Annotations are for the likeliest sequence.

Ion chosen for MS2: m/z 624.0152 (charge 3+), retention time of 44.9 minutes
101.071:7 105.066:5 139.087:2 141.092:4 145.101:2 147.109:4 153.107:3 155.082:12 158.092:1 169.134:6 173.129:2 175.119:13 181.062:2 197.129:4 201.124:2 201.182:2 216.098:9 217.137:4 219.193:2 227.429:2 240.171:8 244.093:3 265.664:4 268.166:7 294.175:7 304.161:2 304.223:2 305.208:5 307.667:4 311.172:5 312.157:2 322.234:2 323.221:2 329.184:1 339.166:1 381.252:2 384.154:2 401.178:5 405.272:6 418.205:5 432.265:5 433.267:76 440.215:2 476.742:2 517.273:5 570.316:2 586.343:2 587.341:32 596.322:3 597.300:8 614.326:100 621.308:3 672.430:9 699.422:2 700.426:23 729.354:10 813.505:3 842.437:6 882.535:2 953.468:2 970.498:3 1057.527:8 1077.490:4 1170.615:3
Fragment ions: 101.07 = Imm-Q, 155.08 = int(PG), 158.09 = y1-NH3, 169.13 = int(PV-CO), 173.13 = int(IS-CO), 175.12 = y1, 197.13 = int(PV), 201.12 = int(IS), 216.10 = int(SQ), 244.09 = int(NE), 268.17 = int(PGI), 304.16 = y2, 307.67 = y5^2, 311.17 = int(PVN), 312.16 = int(DPV), 329.18 = int(ISQ), 381.25 = int(PGII), 401.18 = y3-NH3, 405.27 = a1, 418.21 = y3, 433.27 = b1, 440.22 = int(PVNE), 476.74 = y8-H2O^2, 517.27 = y4, 570.32 = b3-NH3, 587.34 = b3, 597.30 = y5-NH3, 614.33 = y5, 672.43 = a4, 700.43 = b4, 729.35 = y6, 842.44 = y7, 882.54 = b6-H2O, 953.47 = y8-NH3, 970.50 = y8, 1057.53 = y9, 1170.62 = y10
Peptide: (+304.21)-QPGIISQLDPVNER (prob. 0.99)
Modified residues: an iTRAQ 8-plex tag on the N-terminus; Formula: C74[13C]7H136N23[15N]O26; Precursor mass error: -1.3 ppm; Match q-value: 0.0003; Observed mass: 1869.024 Da; Residues the ladder does not order: P2-G3

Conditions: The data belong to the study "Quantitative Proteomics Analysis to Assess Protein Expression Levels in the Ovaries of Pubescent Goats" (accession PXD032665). Sample source (organism): Capra hircus. Recorded for this sample: strain: Anhui white goat; material: ovary; itraq mix: prepubertal and pubertal ovaries. Protease for the digest: trypsin. The experiment used Q Exactive HF as its mass spectrometer.